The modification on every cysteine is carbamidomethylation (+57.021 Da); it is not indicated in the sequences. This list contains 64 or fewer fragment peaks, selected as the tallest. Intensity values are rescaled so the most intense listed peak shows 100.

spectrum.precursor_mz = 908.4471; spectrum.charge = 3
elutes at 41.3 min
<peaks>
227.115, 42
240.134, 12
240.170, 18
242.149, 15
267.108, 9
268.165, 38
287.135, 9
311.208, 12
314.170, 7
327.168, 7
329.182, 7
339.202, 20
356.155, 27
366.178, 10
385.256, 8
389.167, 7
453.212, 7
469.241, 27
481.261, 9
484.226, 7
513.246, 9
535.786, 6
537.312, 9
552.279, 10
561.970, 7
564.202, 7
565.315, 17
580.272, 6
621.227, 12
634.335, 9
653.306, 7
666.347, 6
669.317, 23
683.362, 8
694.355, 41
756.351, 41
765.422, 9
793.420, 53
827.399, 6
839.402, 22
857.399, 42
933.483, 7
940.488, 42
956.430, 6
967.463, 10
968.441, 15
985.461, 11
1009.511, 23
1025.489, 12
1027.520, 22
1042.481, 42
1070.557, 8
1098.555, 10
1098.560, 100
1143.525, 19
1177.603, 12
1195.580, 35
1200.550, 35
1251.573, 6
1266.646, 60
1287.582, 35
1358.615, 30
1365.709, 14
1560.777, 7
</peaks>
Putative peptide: LQSVHEVFSAPAVASGTGQTSAELEAH
Match confidence: secure, 99%
Could also be: nothing close
PTMs: none; Monoisotopic mass: 2722.3198 Da; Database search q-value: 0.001; Measured neutral mass: 2722.319 Da; Cleavage: one end was not made by the enzyme; Order taken from the database: L1-Q2, V4-H5, P11-A12, A22-E23, A26-H27
Fragment matches:
<peaks>
227.115, 42 [y2]
240.134, 12 [internal-APA]
240.170, 18 [none]
242.149, 15 [b2]
267.108, 9 [internal-HE]
268.165, 38 [internal-PAV]
287.135, 9 [internal-TGQ]
311.208, 12 [none]
314.170, 7 [internal-AEL]
327.168, 7 [internal-SAPA]
329.182, 7 [b3]
339.202, 20 [internal-APAV]
356.155, 27 [y3]
366.178, 10 [internal-VHE]
385.256, 8 [none]
389.167, 7 [internal-TSAE]
453.212, 7 [internal-SVHE]
469.241, 27 [y4]
481.261, 9 [none]
484.226, 7 [y9-H2O^2]
513.246, 9 [internal-HEVF]
535.786, 6 [none]
537.312, 9 [a5]
552.279, 10 [none]
561.970, 7 [none]
564.202, 7 [none]
565.315, 17 [b5]
580.272, 6 [y5-H2O]
621.227, 12 [none]
634.335, 9 [none]
653.306, 7 [none]
666.347, 6 [none]
669.317, 23 [y6]
683.362, 8 [b13^2]
694.355, 41 [b6]
756.351, 41 [y7]
765.422, 9 [a7]
793.420, 53 [b7]
827.399, 6 [none]
839.402, 22 [none]
857.399, 42 [y8]
933.483, 7 [none]
940.488, 42 [b8]
956.430, 6 [none]
967.463, 10 [none]
968.441, 15 [y9-NH3]
985.461, 11 [y9]
1009.511, 23 [b9-H2O]
1025.489, 12 [none]
1027.520, 22 [b9]
1042.481, 42 [y10]
1070.557, 8 [a10]
1098.555, 10 [none]
1098.560, 100 [b10]
1143.525, 19 [y11]
1177.603, 12 [b11-H2O]
1195.580, 35 [none]
1200.550, 35 [y12]
1251.573, 6 [none]
1266.646, 60 [b12]
1287.582, 35 [y13]
1358.615, 30 [y14]
1365.709, 14 [b13]
1560.777, 7 [none]
</peaks>

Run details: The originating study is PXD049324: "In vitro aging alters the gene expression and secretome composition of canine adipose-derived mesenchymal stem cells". The sample analysed here came from Canis lupus familiaris. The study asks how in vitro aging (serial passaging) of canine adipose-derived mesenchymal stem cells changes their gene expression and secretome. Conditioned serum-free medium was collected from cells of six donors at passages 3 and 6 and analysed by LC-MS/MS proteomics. The sample: strain: adipose-derived mesenchymal stem cells; material: secretome (conditioned culture medium); health: healthy donor; medium: serum-free DMEM low glucose, 48 h; extract: TCA/deoxycholate protein precipitation, trypsin digest. Protein cleavage by trypsin. MS used: Q Exactive Plus.